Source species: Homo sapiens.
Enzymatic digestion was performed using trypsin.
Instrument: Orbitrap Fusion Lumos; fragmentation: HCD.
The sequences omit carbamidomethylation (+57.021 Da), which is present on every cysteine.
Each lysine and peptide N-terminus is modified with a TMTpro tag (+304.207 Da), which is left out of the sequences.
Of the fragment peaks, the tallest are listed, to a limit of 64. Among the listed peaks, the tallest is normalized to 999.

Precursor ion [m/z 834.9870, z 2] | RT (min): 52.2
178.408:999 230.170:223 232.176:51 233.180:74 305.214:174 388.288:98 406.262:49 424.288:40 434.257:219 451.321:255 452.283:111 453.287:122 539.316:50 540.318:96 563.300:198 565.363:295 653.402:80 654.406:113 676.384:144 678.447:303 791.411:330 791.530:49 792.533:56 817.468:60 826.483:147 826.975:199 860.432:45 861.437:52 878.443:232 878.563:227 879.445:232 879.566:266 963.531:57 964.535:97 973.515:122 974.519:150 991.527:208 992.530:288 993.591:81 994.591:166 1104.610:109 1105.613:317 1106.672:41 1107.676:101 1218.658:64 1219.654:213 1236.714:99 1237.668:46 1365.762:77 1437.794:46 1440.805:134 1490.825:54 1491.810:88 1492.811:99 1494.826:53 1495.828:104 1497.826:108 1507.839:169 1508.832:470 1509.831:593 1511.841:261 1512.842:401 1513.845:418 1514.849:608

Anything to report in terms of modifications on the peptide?
No, nothing to report.

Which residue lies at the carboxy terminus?
It is lysine (K).

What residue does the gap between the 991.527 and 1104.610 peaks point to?
The observed gap, 113.083, agrees with the residue mass of leucine or isoleucine (L/I), 113.084.

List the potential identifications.
EEIDSILNK [firm]

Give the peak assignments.
451.321 y1, 565.363 y2, 678.447 y3, 791.530 y4, 878.563 y5, 993.591 y6, 1106.672 y7, 434.257 b1, 563.300 b2, 676.384 b3, 791.411 b4, 878.443 b5, 991.527 b6, 1104.610 b7, 1218.658 b8, 860.432 b5-H2O, 973.515 b6-H2O, 406.262 a1, 963.531 a6, 305.214 intact tag, 879.445 b5 M+1, 974.519 b6-H2O M+1

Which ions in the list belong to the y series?
y1, y2, y3, y4, y5, y6 and y7.

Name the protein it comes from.
Spermine synthase (SMS, P52788), residues 84 to 92.

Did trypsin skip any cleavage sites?
There are none.

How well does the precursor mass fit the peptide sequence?
The expected m/z is 834.9868, making the error +0.2 ppm.